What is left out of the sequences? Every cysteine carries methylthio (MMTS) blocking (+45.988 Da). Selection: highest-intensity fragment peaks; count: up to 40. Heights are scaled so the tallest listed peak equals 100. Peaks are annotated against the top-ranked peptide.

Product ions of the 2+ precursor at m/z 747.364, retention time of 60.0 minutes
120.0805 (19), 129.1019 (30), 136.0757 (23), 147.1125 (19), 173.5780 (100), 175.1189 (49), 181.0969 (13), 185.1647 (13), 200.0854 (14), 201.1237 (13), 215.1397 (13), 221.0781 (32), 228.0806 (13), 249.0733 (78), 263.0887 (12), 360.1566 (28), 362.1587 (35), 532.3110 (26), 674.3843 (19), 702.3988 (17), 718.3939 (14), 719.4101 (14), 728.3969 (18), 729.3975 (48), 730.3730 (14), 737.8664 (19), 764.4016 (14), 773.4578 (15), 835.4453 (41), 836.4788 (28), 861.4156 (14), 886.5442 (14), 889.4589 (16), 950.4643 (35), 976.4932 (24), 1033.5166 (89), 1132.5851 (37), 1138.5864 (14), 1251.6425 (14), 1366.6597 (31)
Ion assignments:
* 147.11 = y1
* 532.31 = y6
* 718.39 = y7
* 889.46 = y9
* 976.49 = y10
* 1033.52 = y11
* 1132.59 = y12
* 249.07 = b2
* 362.16 = b3
* 129.10 = y1-H2O
* 201.12 = y2-NH3
* 221.08 = a2
Suggested sequence: VCIVGSGNWGSAVAK (prob. 99%)
Theoretical neutral mass: 1492.7167 Da; Intensity explained: 38%; Source protein: Glycerol-3-phosphate dehydrogenase 1-like protein (Gpd1l, Q3ULJ0); Precursor neutral mass: 1492.713 Da; Residues the ladder does not order: V1-C2, G7-N8, G10-A14

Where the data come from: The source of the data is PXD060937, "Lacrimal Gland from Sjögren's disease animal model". organism=Mus musculus. The sample: material: lacrimal gland; strain: NOR/LtJ (NOD-derived); health: Sjögren's disease model (dry eye); time: 38 weeks of age; extract: urea lysate, S-Trap tryptic digest. Digested with trypsin. Instrument used: Orbitrap Fusion ETD. Fragmentation used: HCD.